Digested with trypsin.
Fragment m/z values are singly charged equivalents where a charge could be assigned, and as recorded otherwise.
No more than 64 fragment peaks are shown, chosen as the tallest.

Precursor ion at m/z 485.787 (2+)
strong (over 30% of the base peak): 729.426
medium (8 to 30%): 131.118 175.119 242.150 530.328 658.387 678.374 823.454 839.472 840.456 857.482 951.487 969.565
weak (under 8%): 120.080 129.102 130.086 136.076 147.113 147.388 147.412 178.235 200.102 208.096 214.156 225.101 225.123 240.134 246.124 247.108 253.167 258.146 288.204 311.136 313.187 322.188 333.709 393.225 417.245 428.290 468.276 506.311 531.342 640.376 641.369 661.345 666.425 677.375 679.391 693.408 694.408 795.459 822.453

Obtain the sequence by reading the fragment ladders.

The precursor is at m/z 485.787, its charge is 2+, and its neutral mass is 969.559 Da.

The y ladder begins at 19.018 (water plus a proton) and is read from the C-terminus:
y1 175.119: +156.101 = R
y2 288.204: +113.085 = L/I
y3 417.245: +129.041 = E
y4 530.328: +113.083 = L/I
y5 658.387: +128.059 = Q
y6 729.426: +71.039 = A
y7 857.482: +128.056 = Q
Last y -> MH+ (whole peptide): 113.08 = L/I

b series, read from the N-terminus, starting from a proton (1.007):
b2 242.150: +241.143 = a gap that fits L/I + Q (order open)
b3 313.187: +71.037 = A

Matched to LQAQIELR, 969.561 Da calc. Note that the steps do not separate L from I.

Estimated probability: 0.99
Annotation: 175.119 -> y1; 200.102 -> internal QA; 214.156 -> a2; 225.123 -> b2-NH3; 242.150 -> b2; 288.204 -> y2; 313.187 -> b3; 417.245 -> y3; 530.328 -> y4; 640.376 -> y5-H2O; 641.369 -> y5-NH3; 658.387 -> y5; 729.426 -> y6; 839.472 -> y7-H2O; 840.456 -> y7-NH3; 857.482 -> y7